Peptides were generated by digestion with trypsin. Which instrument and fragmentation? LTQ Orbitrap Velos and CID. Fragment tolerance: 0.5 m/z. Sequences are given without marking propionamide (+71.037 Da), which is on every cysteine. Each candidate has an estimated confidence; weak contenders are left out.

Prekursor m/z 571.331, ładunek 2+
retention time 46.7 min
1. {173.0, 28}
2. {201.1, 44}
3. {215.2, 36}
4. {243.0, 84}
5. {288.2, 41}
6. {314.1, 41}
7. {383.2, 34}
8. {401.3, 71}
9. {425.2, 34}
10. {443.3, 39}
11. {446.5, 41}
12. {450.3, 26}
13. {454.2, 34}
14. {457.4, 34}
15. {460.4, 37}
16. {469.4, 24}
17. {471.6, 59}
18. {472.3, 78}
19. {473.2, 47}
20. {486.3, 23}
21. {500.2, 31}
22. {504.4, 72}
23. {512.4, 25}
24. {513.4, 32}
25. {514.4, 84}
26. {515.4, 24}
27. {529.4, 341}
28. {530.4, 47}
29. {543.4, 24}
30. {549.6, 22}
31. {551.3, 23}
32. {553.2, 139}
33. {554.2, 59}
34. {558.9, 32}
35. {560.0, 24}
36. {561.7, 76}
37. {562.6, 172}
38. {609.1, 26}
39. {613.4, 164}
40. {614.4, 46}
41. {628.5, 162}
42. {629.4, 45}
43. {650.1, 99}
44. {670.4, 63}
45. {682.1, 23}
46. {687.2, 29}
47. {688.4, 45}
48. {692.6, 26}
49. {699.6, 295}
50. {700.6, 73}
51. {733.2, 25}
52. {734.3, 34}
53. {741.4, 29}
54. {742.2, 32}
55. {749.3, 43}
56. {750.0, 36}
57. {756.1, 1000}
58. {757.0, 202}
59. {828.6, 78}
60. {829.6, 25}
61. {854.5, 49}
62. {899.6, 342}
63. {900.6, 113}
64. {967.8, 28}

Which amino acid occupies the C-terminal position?
Arginine, R.

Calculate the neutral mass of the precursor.
Subtract 1.00728 from the m/z and multiply the result by 2: 1140.647 Da.

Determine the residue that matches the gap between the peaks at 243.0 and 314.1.
The separation is 71.1, consistent with alanine (A) at residue mass 71.0.

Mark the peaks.
288.2 -> y2, 401.3 -> y3, 472.3 -> y4, 529.4 -> y5, 628.5 -> y6, 699.6 -> y7, 828.6 -> y8, 899.6 -> y9, 243.0 -> b2, 314.1 -> b3, 443.3 -> b4, 514.4 -> b5, 613.4 -> b6, 670.4 -> b7, 741.4 -> b8, 854.5 -> b9, 512.4 -> y5-NH3, 425.2 -> b4-H2O, 215.2 -> a2, 486.3 -> a5, 562.6 -> p-H2O^2, 515.4 -> b5 isotope, 530.4 -> y5 isotope, 614.4 -> b6 isotope, 629.4 -> y6 isotope, 700.6 -> y7 isotope, 829.6 -> y8 isotope, 900.6 -> y9 isotope

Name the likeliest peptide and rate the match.
IEAEAVGALIR
Certainty: 0.99

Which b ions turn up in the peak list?
b2, b3, b4, b5, b6, b7, b8 and b9.

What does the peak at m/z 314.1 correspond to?
That peak, m/z 314.1, is b3: the first 3 residues (IEA), charge 1+.

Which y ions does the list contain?
y2, y3, y4, y5, y6, y7, y8 and y9.